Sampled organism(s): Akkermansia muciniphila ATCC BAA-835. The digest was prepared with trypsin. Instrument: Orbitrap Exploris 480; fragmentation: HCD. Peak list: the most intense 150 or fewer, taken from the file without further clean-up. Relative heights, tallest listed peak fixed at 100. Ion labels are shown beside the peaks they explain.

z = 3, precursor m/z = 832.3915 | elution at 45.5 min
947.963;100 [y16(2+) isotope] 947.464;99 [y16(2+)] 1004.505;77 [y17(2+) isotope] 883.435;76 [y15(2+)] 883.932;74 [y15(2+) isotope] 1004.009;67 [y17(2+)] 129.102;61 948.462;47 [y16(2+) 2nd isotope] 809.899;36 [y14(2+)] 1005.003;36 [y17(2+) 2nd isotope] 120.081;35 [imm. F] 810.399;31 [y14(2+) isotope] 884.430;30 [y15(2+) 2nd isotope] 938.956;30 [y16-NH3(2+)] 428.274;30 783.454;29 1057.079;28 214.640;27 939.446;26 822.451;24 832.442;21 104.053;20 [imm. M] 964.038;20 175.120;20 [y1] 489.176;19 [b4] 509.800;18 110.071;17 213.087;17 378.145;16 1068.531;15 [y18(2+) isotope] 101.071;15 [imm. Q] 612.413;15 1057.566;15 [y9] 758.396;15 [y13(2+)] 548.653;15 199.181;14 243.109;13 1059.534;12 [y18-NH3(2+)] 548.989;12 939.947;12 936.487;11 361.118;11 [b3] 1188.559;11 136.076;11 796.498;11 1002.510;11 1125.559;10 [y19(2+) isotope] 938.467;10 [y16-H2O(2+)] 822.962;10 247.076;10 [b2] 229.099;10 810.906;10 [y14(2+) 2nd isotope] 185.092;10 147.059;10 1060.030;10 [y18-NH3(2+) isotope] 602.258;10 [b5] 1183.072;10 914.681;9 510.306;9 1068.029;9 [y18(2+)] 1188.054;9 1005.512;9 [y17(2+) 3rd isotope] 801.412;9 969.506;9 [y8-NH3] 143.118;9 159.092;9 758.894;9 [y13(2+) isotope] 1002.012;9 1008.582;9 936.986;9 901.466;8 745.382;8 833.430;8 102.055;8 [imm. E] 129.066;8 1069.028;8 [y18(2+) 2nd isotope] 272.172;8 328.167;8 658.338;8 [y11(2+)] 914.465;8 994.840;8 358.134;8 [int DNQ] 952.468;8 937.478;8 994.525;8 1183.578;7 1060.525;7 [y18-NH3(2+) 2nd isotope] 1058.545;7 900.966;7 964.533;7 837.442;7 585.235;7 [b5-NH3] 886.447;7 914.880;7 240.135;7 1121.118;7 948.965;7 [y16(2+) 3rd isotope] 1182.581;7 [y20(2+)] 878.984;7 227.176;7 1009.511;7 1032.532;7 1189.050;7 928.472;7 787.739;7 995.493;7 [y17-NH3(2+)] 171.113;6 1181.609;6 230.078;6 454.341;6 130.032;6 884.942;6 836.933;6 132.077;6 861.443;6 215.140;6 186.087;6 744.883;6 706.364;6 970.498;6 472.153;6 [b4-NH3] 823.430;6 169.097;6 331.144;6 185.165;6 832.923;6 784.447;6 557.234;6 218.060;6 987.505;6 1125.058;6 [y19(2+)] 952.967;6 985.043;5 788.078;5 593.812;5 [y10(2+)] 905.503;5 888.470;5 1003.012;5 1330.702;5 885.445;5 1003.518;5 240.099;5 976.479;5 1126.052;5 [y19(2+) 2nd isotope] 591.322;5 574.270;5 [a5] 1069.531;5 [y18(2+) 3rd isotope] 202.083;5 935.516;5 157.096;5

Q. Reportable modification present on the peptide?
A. Negative.

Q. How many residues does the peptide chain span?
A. Number of residues: 21.

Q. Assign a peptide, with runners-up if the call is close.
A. MDNQLQFCTVEEAVEEIRQGR [very high]

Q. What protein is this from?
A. Riboflavin biosynthesis protein RibBA (ribBA, B2UNE8), residues 1 to 21.

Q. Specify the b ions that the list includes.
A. b2, b3, b4 and b5.

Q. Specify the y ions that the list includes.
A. y1, y9, y10, y11, y13, y14, y15, y16, y17, y18, y19 and y20.